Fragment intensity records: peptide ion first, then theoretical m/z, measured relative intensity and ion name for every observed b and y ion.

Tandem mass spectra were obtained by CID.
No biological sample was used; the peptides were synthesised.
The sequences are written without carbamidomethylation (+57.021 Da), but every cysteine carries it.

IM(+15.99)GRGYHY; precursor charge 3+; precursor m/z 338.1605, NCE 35
182.081 7 y1
237.628 1 b4^2
261.127 2 b2
266.139 1 b5^2
270.116 1 y4^2
319.140 1 y2
348.167 1 y5^2
376.677 39 y6^2
416.200 23 b7^2
450.195 100 y7^2
474.249 1 b4
482.203 1 y3
539.225 1 y4
694.334 1 b6
695.326 1 y5

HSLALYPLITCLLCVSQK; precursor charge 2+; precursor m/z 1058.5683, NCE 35
338.182 1 b3
362.203 3 y3
409.219 4 b4
461.272 1 y4
522.303 11 b5
555.321 1 b10^2
611.320 1 y10^2
621.302 5 y5
635.337 1 b11^2
685.367 37 b6
691.879 1 b12^2
716.389 2 y12^2
734.387 3 y6
748.421 1 b13^2
782.420 1 b7
797.920 1 y13^2
828.436 1 b14^2
847.471 2 y7
854.462 1 y14^2
889.981 1 y15^2
895.504 4 b8
921.486 1 b16^2
946.523 1 y16^2
985.516 1 b17^2
1007.501 6 y8
1008.588 13 b9
1108.549 17 y9
1109.635 10 b10
1221.633 6 y10
1269.666 1 b11
1334.717 4 y11
1382.750 3 b12
1431.770 100 y12
1495.834 5 b13
1594.833 28 y13
1655.865 1 b14
1707.917 7 y14
1754.933 5 b15
1778.954 5 y15
1841.965 1 b16
1892.038 4 y16
1970.024 1 b17
1979.070 1 y17

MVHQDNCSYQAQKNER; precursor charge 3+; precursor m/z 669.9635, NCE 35
231.116 2 b2
273.653 1 y4^2
304.162 1 y2
306.134 1 b5^2
363.155 1 b6^2
368.175 21 b3
373.201 4 y6^2
418.204 8 y3
437.230 2 y7^2
443.171 1 b7^2
486.687 1 b8^2
496.234 6 b4
546.299 10 y4
562.278 6 y9^2
568.218 2 b9^2
611.261 8 b5
632.248 3 b10^2
642.294 8 y10^2
674.358 4 y5
699.315 28 y11^2
725.304 4 b6
745.395 22 y6
756.828 67 y12^2
820.858 100 y13^2
873.454 11 y7
885.334 2 b7
889.387 81 y14^2
917.386 9 b15^2
938.921 9 y15^2
972.366 3 b8
1036.517 3 y8
1123.549 2 y9
1135.430 4 b9
1263.488 1 b10
1334.525 1 b11
1397.623 1 y11
1462.584 1 b12
1512.650 1 y12
1640.708 1 y13

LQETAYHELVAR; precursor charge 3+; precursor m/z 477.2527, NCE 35
173.116 1 y3^2
175.119 1 y1
242.150 15 b2
246.156 1 y2
294.179 1 y5^2
345.224 2 y3
362.709 2 y6^2
371.193 3 b3
422.203 1 b7^2
444.240 3 y7^2
458.309 3 y4
472.240 1 b4
486.725 1 b8^2
530.283 11 y9^2
543.267 1 b9^2
543.277 1 b5
587.351 8 y5
592.801 1 b10^2
594.804 100 y10^2
628.320 1 b11^2
658.833 12 y11^2
706.341 1 b6
724.410 1 y6
843.400 1 b7
887.473 1 y7
958.510 1 y8
972.442 1 b8
1059.558 1 y9

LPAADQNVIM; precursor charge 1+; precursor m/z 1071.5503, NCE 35
353.218 1 b4
468.245 9 b5
476.254 1 y4
596.304 14 b6
604.312 2 y5
710.347 15 b7
719.339 2 y6
790.376 3 y7
809.415 94 b8
861.413 1 y8
922.499 100 b9
958.466 7 y9

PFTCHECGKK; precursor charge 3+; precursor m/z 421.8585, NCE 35
138.108 1 y2^2
147.113 9 y1
245.128 16 b2
246.634 3 y4^2
275.208 3 y2
311.155 5 y5^2
322.136 18 b5^2
332.229 4 y3
346.176 9 b3
379.684 7 y6^2
386.658 36 b6^2
459.700 14 y7^2
466.673 6 b7^2
492.260 21 y4
495.184 21 b8^2
506.207 11 b4
510.223 100 y8^2
559.231 72 b9^2
583.758 83 y9^2
621.302 10 y5
643.266 5 b5
758.361 3 y6
772.308 2 b6
918.392 1 y7
932.339 2 b7
989.360 2 b8

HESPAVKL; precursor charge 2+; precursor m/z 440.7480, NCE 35
132.102 1 y1
226.100 1 b4^2
260.197 26 y2
264.181 1 y5^2
267.109 20 b2
307.697 1 y6^2
311.153 1 b6^2
354.141 7 b3
359.265 5 y3
372.219 1 y7^2
375.201 3 b7^2
430.302 1 y4
451.194 1 b4
522.231 15 b5
527.355 5 y5
614.387 22 y6
621.299 100 b6
743.430 10 y7
749.394 6 b7

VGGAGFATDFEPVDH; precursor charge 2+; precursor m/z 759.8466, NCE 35
214.119 1 b3
271.104 6 y2
285.156 3 b4
342.177 3 b5
370.172 1 y3
467.225 66 y4
480.209 1 y8^2
489.246 19 b6
560.283 13 b7
589.262 1 y10^2
596.267 14 y5
617.772 2 y11^2
653.291 4 y12^2
661.330 4 b8
681.802 12 y13^2
710.312 12 y14^2
743.336 21 y6
776.357 12 b9
858.363 46 y7
923.426 9 b10
959.411 90 y8
1030.448 100 y9
1052.468 35 b11
1149.521 1 b12
1177.516 20 y10
1234.537 31 y11
1248.589 6 b13
1305.575 2 y12
1362.596 1 y13
1363.616 13 b14
1419.618 1 y14

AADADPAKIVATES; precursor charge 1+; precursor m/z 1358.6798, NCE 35
444.173 1 b5
506.246 1 y5
541.225 1 b6
612.262 10 b7
619.330 1 y6
740.357 10 b8
747.425 6 y7
818.462 1 y8
853.441 41 b9
915.515 100 y9
952.510 50 b10
1023.547 33 b11
1030.542 2 y10
1101.579 26 y11
1124.595 24 b12
1216.606 10 y12
1253.637 70 b13
1287.643 1 y13

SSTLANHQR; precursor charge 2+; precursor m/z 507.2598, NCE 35
175.071 13 b2
175.119 13 y1
276.119 15 b3
277.643 3 y4^2
303.178 29 y2
313.162 7 y5^2
356.175 1 b7^2
369.704 24 y6^2
389.203 13 b4
420.204 61 b8^2
420.228 61 y7^2
440.236 33 y3
460.240 11 b5
463.744 20 y8^2
554.279 60 y4
574.283 5 b6
625.316 100 y5
711.342 20 b7
738.401 49 y6
839.401 23 b8
839.448 23 y7
926.480 1 y8

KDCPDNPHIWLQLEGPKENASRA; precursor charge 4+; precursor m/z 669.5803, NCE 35
244.129 2 b2
246.156 1 y2
251.110 1 b4^2
259.140 1 y7^3
291.491 1 y8^3
310.498 1 y9^3
322.136 1 b8^3
324.159 1 y6^2
333.188 1 y3
353.512 1 y10^3
359.831 1 b9^3
388.206 3 y7^2
391.207 1 y11^3
404.160 3 b3
404.225 3 y4
414.171 1 b7^2
436.733 5 y8^2
459.552 1 b11^3
465.244 44 y9^2
482.701 19 b8^2
501.213 1 b4
502.238 1 b12^3
518.268 8 y5
533.614 2 y14^3
539.243 13 b9^2
571.309 2 y15^3
586.307 5 y11^2
616.240 21 b5
616.995 44 y16^3
632.282 6 b10^2
634.305 5 b16^3
647.311 15 y6
649.346 22 y17^3
650.336 14 y12^2
677.004 1 b17^3
687.361 15 y18^3
688.824 7 b11^2
706.878 23 y13^2
725.703 2 y19^3
730.282 9 b6
752.854 7 b12^2
758.032 40 b19^3
758.054 40 y20^3
775.406 3 y7
799.918 100 y14^2
809.396 6 b13^2
810.722 4 b21^3
811.397 30 y21^3
827.335 5 b7
849.740 50 y22^3
856.460 60 y15^2
872.458 4 y8
873.917 23 b14^2
902.428 4 b15^2
924.989 4 y16^2
929.480 9 y9
964.394 6 b8
973.516 12 y17^2
1015.002 1 b17^2
1030.537 3 y18^2
1058.522 4 y10
1077.478 2 b9
1079.523 1 b18^2
1088.051 1 y19^2
1136.544 8 b19^2
1136.577 8 y20^2
1171.607 3 y11
1215.579 1 b21^2
1216.592 1 y21^2
1263.557 1 b10
1293.630 1 b22^2
1299.665 1 y12
1376.642 1 b11
1412.749 1 y13
1504.700 1 b12
1598.828 1 y14
1711.913 1 y15
1746.827 1 b14

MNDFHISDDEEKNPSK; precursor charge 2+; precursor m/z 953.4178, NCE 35
331.198 18 y3
361.118 8 b3
445.241 14 y4
508.186 2 b4
531.241 1 y9^2
538.211 4 b9^2
573.336 15 y5
602.732 2 b10^2
631.299 3 y11^2
645.245 36 b5
667.254 3 b11^2
699.828 20 y12^2
702.378 11 y6
731.301 15 b12^2
758.329 53 b6
773.363 53 y13^2
788.323 11 b13^2
831.421 53 y7
836.849 2 b14^2
845.361 11 b7
880.365 16 b15^2
887.898 7 y15^2
946.448 21 y8
960.388 6 b8
1061.475 17 y9
1075.415 22 b9
1148.507 100 y10
1204.458 10 b10
1261.591 38 y11
1333.500 21 b11
1398.650 18 y12
1461.595 25 b12
1545.718 1 y13
1575.638 21 b13
1660.745 1 y14
1774.788 1 y15

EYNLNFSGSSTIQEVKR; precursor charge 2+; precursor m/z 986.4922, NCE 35
293.113 1 b2
303.214 5 y2
402.282 10 y3
407.156 8 b3
520.240 5 b4
524.293 1 y9^2
531.325 11 y4
552.804 2 y10^2
596.320 4 y11^2
634.283 4 b5
659.383 29 y5
669.854 3 y12^2
726.876 10 y13^2
772.468 17 y6
781.352 10 b6
783.418 19 y14^2
840.439 30 y15^2
868.384 5 b7
873.515 19 y7
899.436 1 b16^2
921.971 32 y16^2
925.405 4 b8
960.547 33 y8
1012.437 3 b9
1047.579 18 y9
1099.469 2 b10
1104.601 59 y10
1191.633 100 y11
1200.517 1 b11
1313.601 3 b12
1338.701 57 y12
1441.659 2 b13
1452.744 42 y13
1565.828 3 y14
1570.702 4 b14
1669.770 3 b15
1679.871 1 y15
1797.865 4 b16

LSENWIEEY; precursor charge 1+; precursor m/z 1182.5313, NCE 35
330.166 1 b3
440.166 1 y3
444.209 3 b4
553.250 4 y4
630.288 41 b5
739.330 16 y5
743.372 52 b6
853.373 24 y6
872.415 40 b7
982.415 6 y7
1001.457 100 b8
1069.447 1 y8